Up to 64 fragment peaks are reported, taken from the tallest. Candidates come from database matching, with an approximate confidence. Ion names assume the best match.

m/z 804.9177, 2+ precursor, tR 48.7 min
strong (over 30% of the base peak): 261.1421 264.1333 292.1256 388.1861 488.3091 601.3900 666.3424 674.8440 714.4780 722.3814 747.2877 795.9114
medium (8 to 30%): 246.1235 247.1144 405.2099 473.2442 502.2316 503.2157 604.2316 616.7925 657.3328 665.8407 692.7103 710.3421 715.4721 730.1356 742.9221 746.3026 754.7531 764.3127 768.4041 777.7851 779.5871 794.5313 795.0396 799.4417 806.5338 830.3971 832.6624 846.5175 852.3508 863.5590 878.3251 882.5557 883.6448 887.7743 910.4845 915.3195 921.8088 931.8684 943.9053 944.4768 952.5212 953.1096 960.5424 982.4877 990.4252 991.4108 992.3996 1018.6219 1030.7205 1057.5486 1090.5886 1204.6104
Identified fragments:
261.1421,y_2 +LE
488.3091,y_4 +KV
601.3900,y_5 +L
714.4780,y_6 +L
960.5424,y_8 +DM
1204.6104,y_10 +DE
292.1256,b_2 +QY
405.2099,b_3 +L
764.3127,b_6 +DED
674.8440,b_11++
388.1861,b_3-NH3
502.2316,b_4-H2O
503.2157,b_4-NH3
746.3026,b_6-H2O
747.2877,b_6-NH3
878.3251,b_7-NH3
990.4252,b_8-H2O
991.4108,b_8-NH3
616.7925,b_10-NH3++
665.8407,b_11-H2O++
666.3424,b_11-NH3++
722.3814,b_12-H2O++
264.1333,a_2
795.9114,p-H2O++
473.2442,internal-DMLL
Possible sequences:
1. QYLDEDMLLKVLE (99%)
Mods: none
Molecular formula: C72H117N15O24S
Calculated mass: 1607.8117 Da
Bond coverage: 8 of 12
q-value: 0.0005
Residues the ladder does not order: Q1-Y2, D4-E5, K10-V11, L12-E13

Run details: Sampled organism(s): Mus musculus. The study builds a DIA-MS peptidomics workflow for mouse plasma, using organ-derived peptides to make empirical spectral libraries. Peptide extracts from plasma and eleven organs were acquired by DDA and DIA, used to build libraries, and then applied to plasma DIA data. No protease was added before measurement. Instrument for these spectra: timsTOF HT.